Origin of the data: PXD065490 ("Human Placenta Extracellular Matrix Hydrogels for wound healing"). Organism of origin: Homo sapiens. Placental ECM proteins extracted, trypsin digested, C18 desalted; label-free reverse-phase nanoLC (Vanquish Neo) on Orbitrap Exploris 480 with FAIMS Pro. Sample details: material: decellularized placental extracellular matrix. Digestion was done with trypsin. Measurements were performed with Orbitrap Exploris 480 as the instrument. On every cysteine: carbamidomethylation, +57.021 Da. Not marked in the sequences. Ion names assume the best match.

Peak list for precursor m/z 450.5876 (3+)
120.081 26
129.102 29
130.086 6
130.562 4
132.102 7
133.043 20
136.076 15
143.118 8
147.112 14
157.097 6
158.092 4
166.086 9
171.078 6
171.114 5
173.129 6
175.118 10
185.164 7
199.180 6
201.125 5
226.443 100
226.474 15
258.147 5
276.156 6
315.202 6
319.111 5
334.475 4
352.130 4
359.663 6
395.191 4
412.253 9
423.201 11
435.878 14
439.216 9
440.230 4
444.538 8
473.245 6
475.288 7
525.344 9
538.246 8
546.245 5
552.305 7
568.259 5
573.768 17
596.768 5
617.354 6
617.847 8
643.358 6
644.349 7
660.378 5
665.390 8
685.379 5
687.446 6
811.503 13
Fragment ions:
y1	147.112
y2	276.156
y3	439.216
y4	552.305
y5	665.390
b3	315.202
b4	412.253
b5	525.344
b6	685.379
y1-H2O	129.102
y1-NH3	130.086
y2-H2O	258.147
immonium C(cam)	133.043
immonium Y	136.076
Candidate peptides:
1. KSVPLCILYEK, probability 99%
Chemical formula: C62H104N14O17S | Precursor mass error: -1.1 ppm | Matched intensity: 28% | Backbone bonds with an ion: 8 of 10 | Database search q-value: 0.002 | Order taken from the database: K1-V3